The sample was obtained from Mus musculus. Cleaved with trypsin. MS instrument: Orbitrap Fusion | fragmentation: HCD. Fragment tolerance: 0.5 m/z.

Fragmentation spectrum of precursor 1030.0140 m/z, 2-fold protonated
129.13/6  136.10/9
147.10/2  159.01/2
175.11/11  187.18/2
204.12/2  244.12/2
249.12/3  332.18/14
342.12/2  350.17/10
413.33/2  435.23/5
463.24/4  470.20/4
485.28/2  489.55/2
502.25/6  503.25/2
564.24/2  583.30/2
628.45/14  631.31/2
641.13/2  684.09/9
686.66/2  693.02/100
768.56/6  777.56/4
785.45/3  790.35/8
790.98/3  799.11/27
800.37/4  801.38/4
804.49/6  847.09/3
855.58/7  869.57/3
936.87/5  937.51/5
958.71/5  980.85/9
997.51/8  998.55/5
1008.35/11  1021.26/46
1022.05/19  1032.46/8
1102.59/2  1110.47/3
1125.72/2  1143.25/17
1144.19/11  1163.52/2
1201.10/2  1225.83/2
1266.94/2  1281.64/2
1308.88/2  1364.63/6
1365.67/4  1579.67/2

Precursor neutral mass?
2058.013 Da, from (m/z − 1.00728) × 2.

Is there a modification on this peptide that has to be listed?
The answer is no.

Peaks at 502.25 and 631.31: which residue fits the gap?
With a residue mass of 129.04, glutamate (E) matches the gap of 129.06.

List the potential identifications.
VSYIPDEQITQGPENGRR (0.99)

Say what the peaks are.
  136.10 imm. Y
  175.11 y1
  187.18 b2
  332.18 b3-H2O
  350.17 b3
  435.23 a4
  463.24 b4
  485.28 y4-NH3
  502.25 y4
  503.25 y4 iso1
  628.45 y11^2+
  631.31 y5
  684.09 y12-H2O^2+
  693.02 y12^2+
  785.45 y7
  799.11 y14^2+
  804.49 b7
  855.58 y15^2+
  936.87 y16^2+
  980.85 y17^2+
  997.51 y9-NH3
  998.55 y9-NH3 iso1
  1021.26 precursor-H2O^2+
  1110.47 y10-NH3
  1579.67 y14-NH3

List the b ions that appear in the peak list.
b2, b3, b4 and b7.

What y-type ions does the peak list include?
y1, y4, y5, y7, y11, y12, y14, y15, y16 and y17.